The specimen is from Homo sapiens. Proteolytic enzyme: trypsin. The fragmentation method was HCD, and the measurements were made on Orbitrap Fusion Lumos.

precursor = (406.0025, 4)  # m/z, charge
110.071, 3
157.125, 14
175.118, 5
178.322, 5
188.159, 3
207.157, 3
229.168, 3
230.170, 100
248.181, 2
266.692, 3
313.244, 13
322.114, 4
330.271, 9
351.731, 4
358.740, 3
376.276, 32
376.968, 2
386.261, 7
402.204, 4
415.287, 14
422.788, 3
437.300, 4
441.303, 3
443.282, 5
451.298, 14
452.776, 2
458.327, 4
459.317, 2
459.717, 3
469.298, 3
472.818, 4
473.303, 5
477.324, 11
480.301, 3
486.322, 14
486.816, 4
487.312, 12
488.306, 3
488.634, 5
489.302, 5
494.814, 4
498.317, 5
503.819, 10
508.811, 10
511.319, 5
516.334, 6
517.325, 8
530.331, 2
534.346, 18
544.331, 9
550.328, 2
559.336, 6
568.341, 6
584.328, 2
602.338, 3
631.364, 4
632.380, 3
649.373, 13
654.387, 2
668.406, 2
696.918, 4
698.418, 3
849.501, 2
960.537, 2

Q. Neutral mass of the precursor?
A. 1619.981 Da, which is the difference m/z − 1.00728 multiplied by 4.

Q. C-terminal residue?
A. Lysine, written K.

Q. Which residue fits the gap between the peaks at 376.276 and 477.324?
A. gap=101.048; residue=threonine (T); residue mass=101.048

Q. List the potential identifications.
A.
- AGK[TMT6plex]EK[TMT6plex]DGTK[TMT6plex], probability 0.99

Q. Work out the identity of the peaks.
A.
| m/z | ion |
|---|---|
| 376.276 | y1 |
| 477.324 | y2 |
| 534.346 | y3 |
| 649.373 | y4 |
| 503.819 | y5++ |
| 568.341 | y6++ |
| 498.317 | y7+++ |
| 517.325 | y8+++ |
| 486.322 | b3 |
| 486.816 | b5++ |
| 544.331 | b6++ |
| 459.317 | y2-H2O |
| 516.334 | y3-H2O |
| 631.364 | y4-H2O |
| 494.814 | y5-H2O++ |
| 559.336 | y6-H2O++ |
| 469.298 | b3-NH3 |
| 458.327 | a3 |
| 584.328 | int. EK[TMT6plex]D-H2O |
| 602.338 | int. EK[TMT6plex]D |
| 230.170 | whole tag |

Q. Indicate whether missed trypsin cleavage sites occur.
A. 2: after K3 and K5.

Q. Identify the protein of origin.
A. Chromobox protein homolog 3 (CBX3, Q13185), residues 82 to 90.

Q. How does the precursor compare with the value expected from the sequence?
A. Compared with the calculated m/z (406.0027), the error amounts to -0.4 ppm.

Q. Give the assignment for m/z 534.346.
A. m/z 534.346 is assigned as y3, that is, the last 3 residues (GTK), charge 1+.